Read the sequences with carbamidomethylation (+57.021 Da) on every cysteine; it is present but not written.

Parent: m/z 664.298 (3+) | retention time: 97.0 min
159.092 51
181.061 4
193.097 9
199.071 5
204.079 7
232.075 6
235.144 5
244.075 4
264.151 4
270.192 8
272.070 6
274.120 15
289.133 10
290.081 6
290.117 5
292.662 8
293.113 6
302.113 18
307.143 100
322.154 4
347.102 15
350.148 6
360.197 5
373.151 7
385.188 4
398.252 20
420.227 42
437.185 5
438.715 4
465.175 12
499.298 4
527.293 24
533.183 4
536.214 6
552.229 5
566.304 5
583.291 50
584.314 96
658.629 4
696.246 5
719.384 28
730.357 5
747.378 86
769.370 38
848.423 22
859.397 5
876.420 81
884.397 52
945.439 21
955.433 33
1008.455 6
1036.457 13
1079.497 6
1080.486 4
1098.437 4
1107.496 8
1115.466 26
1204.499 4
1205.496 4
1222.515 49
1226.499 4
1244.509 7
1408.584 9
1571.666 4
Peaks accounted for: 307.143 is y2 +CK, 420.227 is y3 +I, 583.291 is y4 +Y, 769.370 is y5 +W, 385.188 is y5++, 884.397 is y6 +D, 955.433 is y7 +A, 1115.466 is y8 +C, 1244.509 is y9 +E, 270.192 is b2 +RL, 398.252 is b3 +Q, 527.293 is b4 +E, 264.151 is b4++, 584.314 is b5 +G, 292.662 is b5++, 747.378 is b6 +Y, 876.420 is b7 +E, 438.715 is b7++, 1036.457 is b8 +C, 1107.496 is b9 +A, 1222.515 is b10 +D, 1408.584 is b11 +W, 1571.666 is b12 +Y, 289.133 is y2-H2O, 290.117 is y2-NH3, 1098.437 is y8-NH3, 1226.499 is y9-H2O, 566.304 is b5-H2O, 730.357 is b6-NH3, 859.397 is b7-NH3, 1204.499 is b10-H2O, 1205.496 is b10-NH3, 499.298 is a4, 719.384 is a6, 848.423 is a7, 1008.455 is a8, 1079.497 is a9, 204.079 is internal CA-CO, 232.075 is internal CA, 272.070 is internal EC-H2O, 274.120 is internal IC, 290.081 is internal EC, 293.113 is internal YE, 302.113 is internal DW, 322.154 is internal WY-CO, 347.102 is internal CAD, 350.148 is internal WY, 373.151 is internal ADW, 437.185 is internal YIC, 465.175 is internal DWY, 533.183 is internal CADW, 536.214 is internal ADWY, 159.092 is W immonium
Shortlist: {"RLQEGYECADWYICK": "near certain, 99%"}
Matched intensity: 94% | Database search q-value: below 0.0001 | Source protein: Peroxiredoxin (aq_858, O67024) | Position in protein: 205-219 | Species: Aquifex aeolicus | Neutral mass: 1989.872 Da | Order taken from the database: R1-L2, C14-K15

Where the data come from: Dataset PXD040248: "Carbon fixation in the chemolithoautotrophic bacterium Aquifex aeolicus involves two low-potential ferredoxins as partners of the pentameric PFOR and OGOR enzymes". The sample was sourced from Aquifex aeolicus. Shotgun proteomic profiling of the chemolithoautotrophic hyperthermophile Aquifex aeolicus grown on hydrogen, thiosulfate and CO2, to check which carbon fixation enzymes (reverse TCA cycle, putative Wood-Ljungdahl-like pathway) are produced. These two runs are duplicate total-protein extracts prepared with the S-Trap method; there is no experimental contrast. Protein cleavage by trypsin. Peptides were fragmented with HCD and the spectra were recorded on Q Exactive.